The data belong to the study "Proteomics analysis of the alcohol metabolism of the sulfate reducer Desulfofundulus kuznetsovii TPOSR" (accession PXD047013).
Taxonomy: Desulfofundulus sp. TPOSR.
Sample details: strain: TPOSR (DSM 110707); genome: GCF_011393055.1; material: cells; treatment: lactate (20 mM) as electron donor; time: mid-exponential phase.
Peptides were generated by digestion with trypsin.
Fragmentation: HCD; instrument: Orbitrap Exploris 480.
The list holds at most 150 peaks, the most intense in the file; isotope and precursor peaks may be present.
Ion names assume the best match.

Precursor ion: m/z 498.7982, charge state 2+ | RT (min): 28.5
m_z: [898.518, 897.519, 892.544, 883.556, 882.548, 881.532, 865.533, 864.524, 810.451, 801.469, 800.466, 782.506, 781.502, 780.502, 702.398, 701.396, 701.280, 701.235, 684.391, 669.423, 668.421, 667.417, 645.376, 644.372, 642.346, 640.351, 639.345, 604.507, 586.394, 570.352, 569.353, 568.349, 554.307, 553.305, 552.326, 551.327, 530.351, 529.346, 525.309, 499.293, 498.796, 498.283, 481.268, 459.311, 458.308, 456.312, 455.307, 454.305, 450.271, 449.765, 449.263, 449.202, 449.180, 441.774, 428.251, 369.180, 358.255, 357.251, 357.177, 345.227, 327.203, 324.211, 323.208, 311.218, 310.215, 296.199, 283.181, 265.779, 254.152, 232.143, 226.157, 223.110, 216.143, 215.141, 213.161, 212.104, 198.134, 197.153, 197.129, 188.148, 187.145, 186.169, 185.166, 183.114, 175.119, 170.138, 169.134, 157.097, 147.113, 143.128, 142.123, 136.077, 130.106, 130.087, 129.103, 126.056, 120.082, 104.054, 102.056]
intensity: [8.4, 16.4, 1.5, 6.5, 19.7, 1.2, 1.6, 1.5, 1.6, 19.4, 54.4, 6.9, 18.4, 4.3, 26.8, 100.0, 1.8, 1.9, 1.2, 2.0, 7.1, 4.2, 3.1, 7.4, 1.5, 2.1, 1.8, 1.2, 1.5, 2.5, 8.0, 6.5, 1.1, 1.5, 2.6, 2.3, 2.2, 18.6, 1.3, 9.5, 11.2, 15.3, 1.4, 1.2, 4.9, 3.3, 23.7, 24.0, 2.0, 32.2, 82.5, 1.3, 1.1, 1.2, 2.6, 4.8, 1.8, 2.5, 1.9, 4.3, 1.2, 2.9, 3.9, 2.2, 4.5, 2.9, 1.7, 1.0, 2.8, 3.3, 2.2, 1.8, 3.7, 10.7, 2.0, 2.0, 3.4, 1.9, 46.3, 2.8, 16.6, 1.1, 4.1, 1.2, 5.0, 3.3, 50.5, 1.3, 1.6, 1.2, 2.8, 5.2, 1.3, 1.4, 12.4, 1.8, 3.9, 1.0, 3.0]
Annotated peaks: {"129.103": "internal-VG-CO", "130.106": "internal-VG-CO 13C", "157.097": "internal-VG", "169.134": "a2", "170.138": "a2 13C", "175.119": "y1", "197.129": "b2", "198.134": "b2 13C", "232.143": "y2", "254.152": "internal-PVG", "296.199": "b3", "345.227": "y3", "357.177": "internal-GDAL", "369.180": "internal-PVGD", "449.263": "y9++", "449.765": "y9++ 13C", "450.271": "y9++ 13C2", "458.308": "y4", "459.311": "y4 13C", "498.796": "prec++", "499.293": "prec++ 13C", "529.346": "y5", "530.351": "y5 13C", "644.372": "y6", "645.376": "y6 13C", "701.396": "y7", "702.398": "y7 13C", "800.466": "y8", "801.469": "y8 13C", "897.519": "y9", "898.518": "y9 13C"}
Best candidate: VPVGDALIGR (0.99)
Mods: none | Molecular formula: C44H77N13O13 | Theoretical neutral mass: 995.5764 Da | Mass error: +5.5 ppm | Intensity explained: 66% | Backbone bonds with an ion: 9 of 9